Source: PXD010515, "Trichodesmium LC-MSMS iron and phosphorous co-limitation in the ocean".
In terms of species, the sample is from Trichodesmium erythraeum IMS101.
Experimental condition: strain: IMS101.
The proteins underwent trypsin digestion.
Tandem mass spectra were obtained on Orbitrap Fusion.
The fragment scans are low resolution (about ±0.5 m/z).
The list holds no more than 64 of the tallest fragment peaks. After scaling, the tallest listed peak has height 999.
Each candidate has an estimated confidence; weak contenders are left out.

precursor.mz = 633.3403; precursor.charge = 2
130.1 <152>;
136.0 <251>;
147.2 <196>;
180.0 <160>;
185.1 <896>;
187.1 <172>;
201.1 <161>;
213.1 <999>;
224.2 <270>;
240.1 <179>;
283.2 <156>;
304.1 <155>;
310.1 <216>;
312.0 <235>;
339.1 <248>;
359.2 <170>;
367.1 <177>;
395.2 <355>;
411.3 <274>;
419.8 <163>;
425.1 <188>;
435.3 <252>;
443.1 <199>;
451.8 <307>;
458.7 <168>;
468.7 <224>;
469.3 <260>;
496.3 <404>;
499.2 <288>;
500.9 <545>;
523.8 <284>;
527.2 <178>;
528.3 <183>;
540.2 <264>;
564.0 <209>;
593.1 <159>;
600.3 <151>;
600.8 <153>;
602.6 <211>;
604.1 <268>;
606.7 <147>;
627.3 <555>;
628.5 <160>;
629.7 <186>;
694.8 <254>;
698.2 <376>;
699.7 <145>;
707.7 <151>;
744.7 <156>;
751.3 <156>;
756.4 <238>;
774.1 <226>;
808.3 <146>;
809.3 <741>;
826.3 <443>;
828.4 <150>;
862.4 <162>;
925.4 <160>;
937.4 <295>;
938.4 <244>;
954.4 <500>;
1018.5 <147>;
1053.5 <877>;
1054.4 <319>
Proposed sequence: LVVQQASETYK
Probability correct: 0.99
Mods: none | Elemental formula: C56H92N14O19 | Calculated mass: 1264.6663 Da | Error: -0.2 ppm | Matched intensity: 44% | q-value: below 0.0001 | From protein: Response regulator receiver modulated serine phosphatase with GAF sensor (Tery_4817, Q10VG0)
Assignments: 147.2 [y1], 310.1 [y2], 411.3 [y3], 540.2 [y4], 627.3 [y5], 698.2 [y6], 826.3 [y7], 954.4 [y8], 1053.5 [y9], 527.2 [y9(2+)], 213.1 [b2], 808.3 [y7-H2O], 809.3 [y7-NH3], 937.4 [y8-NH3], 185.1 [a2], 136.0 [imm(Y)], 628.5 [y5 13C], 1054.4 [y9 13C]